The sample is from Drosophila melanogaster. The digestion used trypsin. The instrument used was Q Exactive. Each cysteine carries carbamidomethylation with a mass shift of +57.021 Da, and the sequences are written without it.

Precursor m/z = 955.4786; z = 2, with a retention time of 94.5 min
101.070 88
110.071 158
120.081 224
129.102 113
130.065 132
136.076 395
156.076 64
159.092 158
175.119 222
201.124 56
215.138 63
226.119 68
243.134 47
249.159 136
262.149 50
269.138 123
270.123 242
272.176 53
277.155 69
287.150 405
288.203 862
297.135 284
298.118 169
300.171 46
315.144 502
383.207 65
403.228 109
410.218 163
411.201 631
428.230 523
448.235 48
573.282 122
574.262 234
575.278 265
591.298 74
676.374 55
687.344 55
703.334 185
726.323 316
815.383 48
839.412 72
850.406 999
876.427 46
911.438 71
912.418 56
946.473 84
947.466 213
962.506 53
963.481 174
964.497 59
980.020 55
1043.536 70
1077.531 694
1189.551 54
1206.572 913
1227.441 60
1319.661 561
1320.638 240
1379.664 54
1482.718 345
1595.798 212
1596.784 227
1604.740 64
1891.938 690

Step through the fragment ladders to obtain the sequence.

Converting the precursor at m/z 955.4786 (2+) to neutral mass gives 1908.943 Da.

The y series goes from the C-terminus, and its starting value is water plus a proton (19.018):
y1 175.119: +156.101 = R
y2 288.203: +113.084 = L/I
y3 403.228: +115.025 = D
y5 575.278: +172.050 = a gap that may be D + G (this step gives no order)
y6 703.334: +128.056 = Q
y7 850.406: +147.072 = F
y8 963.481: +113.075 = L/I
y9 1077.531: +114.050 = N
y10 1206.572: +129.041 = E
y11 1319.661: +113.089 = L/I
y12 1482.718: +163.057 = Y
y13 1595.798: +113.080 = L/I
From the last y ion to the whole peptide (MH+): 314.15 = a gap that may be Q + W (this step gives no order)

Beginning at a proton (1.007), read the b ions from the N-terminus:
b2 315.144: +314.137 = a gap that may be Q + W (this step gives no order)
b3 428.230: +113.086 = L/I
b4 591.298: +163.068 = Y
b 947.466: +356.168 = a stretch that the mass alone does not identify

What the steps support is [314.137]LYLENLFQ[172.050]DLR; they leave the rest open. Read L as L or I.

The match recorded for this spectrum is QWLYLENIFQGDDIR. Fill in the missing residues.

QW weighs 314.138, for the gap of 314.137.
GD weighs 172.048, for the gap of 172.050.
Calculated mass 1908.937 Da; observed 1908.943 Da.

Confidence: 99%
Ion assignments:
- y7, 850.406
- y10, 1206.572
- y2, 288.203
- y9, 1077.531
- b3-NH3, 411.201
- y11, 1319.661
- b3, 428.230
- b2, 315.144
- a2, 287.150
- imm Y, 136.076
- y12, 1482.718
- b2-H2O, 297.135
- y5, 575.278
- b4-NH3, 574.262
- imm F, 120.081
- y1, 175.119
- b7, 947.466
- y13, 1595.798
- y6, 703.334
- y8, 963.481
- b2-NH3, 298.118
- b3-H2O, 410.218
- imm W, 159.092
- int(LY-CO), 249.159
- b4-H2O, 573.282
- y3, 403.228
- a1, 101.070
- precursor-H2O++, 946.473
- b4, 591.298
- int(LY), 277.155
- b13-H2O, 1604.740
- int(LE-CO), 215.138
- b5-NH3, 687.344
- y10-NH3, 1189.551
- int(WL-CO), 272.176
- int(LE), 243.134
- int(WL), 300.171